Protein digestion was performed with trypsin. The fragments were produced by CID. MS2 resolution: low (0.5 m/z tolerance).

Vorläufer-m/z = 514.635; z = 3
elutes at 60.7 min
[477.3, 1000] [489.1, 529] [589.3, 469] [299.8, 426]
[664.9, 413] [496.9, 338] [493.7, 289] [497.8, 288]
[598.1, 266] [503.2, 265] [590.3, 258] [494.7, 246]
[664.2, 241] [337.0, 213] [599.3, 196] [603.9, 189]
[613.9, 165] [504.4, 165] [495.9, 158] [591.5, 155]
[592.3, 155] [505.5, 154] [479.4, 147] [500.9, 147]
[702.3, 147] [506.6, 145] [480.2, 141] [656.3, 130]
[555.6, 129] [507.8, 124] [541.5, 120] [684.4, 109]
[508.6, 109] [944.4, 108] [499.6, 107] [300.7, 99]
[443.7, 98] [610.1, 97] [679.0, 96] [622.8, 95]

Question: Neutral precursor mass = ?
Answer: The calculation (m/z − 1.00728) × 3 returns 1540.883 Da.

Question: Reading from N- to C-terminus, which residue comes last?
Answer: Arginine, symbol R.

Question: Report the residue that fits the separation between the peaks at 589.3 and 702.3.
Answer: The gap comes to 113.0. The residue that fits is leucine or isoleucine (L/I), residue mass 113.1.

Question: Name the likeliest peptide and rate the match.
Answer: [Carbamidomethyl]-RFLDLLEPLGRR 85%

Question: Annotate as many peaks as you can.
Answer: 299.8 (y5(2+)), 443.7 (y11(3+)), 477.3 (y8(2+)), 589.3 (b4), 598.1 (y5), 664.9 (y11(2+)), 684.4 (b11(2+) or b5-H2O), 702.3 (b5), 944.4 (b7)

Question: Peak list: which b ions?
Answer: b4, b5 and b7.

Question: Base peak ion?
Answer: m/z 477.3 is y8(2+): the last 8 residues (LLEPLGRR), charge 2+.

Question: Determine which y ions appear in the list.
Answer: y5, y8 and y11.

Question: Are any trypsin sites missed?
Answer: Missed sites: 2, after R1 and R11.